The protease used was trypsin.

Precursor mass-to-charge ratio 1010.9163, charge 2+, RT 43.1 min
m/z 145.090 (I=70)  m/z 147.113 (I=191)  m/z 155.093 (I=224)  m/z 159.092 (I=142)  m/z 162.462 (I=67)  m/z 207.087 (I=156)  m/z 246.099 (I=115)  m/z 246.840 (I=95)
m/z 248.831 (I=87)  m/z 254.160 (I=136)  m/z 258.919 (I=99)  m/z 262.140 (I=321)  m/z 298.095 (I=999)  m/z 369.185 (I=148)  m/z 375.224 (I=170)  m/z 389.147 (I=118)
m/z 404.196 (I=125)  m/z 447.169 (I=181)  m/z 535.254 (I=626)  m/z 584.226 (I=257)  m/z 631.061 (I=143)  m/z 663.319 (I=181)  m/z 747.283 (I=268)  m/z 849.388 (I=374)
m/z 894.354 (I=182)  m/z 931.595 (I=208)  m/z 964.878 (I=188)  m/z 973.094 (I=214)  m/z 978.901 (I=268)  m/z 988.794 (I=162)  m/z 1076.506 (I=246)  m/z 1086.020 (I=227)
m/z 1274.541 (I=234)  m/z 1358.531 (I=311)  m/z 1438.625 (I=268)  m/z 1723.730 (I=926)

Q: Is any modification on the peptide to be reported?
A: Yes. Modification(s): carbamidomethylation on C2 and carbamidomethylation on C12.

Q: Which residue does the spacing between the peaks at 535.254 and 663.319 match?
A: Delta = 128.065; match: glutamine (Q) (residue mass 128.059).

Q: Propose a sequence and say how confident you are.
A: HC(cam)TGQYFDYWQC(cam)IDK (confidence 99%)

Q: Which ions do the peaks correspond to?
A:
- y1, 147.113
- imm W, 159.092
- y2, 262.140
- b2, 298.095
- y3, 375.224
- C(cam)ID internal, 389.147
- y4, 535.254
- b5, 584.226
- y5, 663.319
- b6, 747.283
- y6, 849.388
- b7, 894.354
- y9, 1274.541
- b10, 1358.531
- y13, 1723.730

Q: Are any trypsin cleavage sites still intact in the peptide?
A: No missed cleavages.

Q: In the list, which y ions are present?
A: y1, y2, y3, y4, y5, y6, y9 and y13.